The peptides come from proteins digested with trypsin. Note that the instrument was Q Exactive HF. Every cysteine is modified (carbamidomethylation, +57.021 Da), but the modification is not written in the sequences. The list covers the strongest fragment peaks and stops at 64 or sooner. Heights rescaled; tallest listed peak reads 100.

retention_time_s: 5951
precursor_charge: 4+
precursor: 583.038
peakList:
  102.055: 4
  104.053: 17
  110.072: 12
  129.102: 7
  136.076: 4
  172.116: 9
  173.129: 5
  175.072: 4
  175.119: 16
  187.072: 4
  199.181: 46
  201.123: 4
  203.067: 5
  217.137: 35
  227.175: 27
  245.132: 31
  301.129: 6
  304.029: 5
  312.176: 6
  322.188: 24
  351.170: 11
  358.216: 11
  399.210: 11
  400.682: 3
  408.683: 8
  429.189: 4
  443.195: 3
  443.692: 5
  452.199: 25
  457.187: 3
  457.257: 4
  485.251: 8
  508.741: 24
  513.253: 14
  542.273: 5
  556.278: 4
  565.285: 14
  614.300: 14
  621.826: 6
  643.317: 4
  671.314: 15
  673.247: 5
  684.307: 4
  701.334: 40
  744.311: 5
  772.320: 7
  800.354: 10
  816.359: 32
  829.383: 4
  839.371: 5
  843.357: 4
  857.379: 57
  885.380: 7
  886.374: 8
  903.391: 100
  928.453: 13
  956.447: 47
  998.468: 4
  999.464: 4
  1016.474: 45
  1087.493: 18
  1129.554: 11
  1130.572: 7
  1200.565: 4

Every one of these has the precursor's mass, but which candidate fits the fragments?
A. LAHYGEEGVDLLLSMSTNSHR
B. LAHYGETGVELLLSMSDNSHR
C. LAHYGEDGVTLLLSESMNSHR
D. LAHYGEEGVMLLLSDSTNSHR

D: LAHYGEEGVMLLLSDSTNSHR.

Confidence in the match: firm, 99%
Fragment assignments:
175.119,y1
312.176,y2
399.210,y3
513.253,y4
614.300,y5
701.334,y6
351.170,y6++
816.359,y7
408.683,y7++
903.391,y8
452.199,y8++
1016.474,y9
508.741,y9++
1129.554,y10
565.285,y10++
621.826,y11++
322.188,b3
485.251,b4
542.273,b5
671.314,b6
800.354,b7
400.682,b7++
857.379,b8
429.189,b8++
956.447,b9
1087.493,b10
1200.565,b11
684.307,y6-NH3
885.380,y8-H2O
443.195,y8-H2O++
998.468,y9-H2O
556.278,y10-H2O++
839.371,b8-H2O
457.257,a4
643.317,a6
829.383,a8
928.453,a9
173.129,int LS-CO
175.072,int SD-CO
187.072,int GE
199.181,int LL-CO
201.123,int LS
203.067,int SD
217.137,int ML-CO
227.175,int LL
245.132,int ML
301.129,int HY
358.216,int MLL
102.055,Imm-E
104.053,Imm-M
110.072,Imm-H
136.076,Imm-Y
999.464,y9-H2O 13C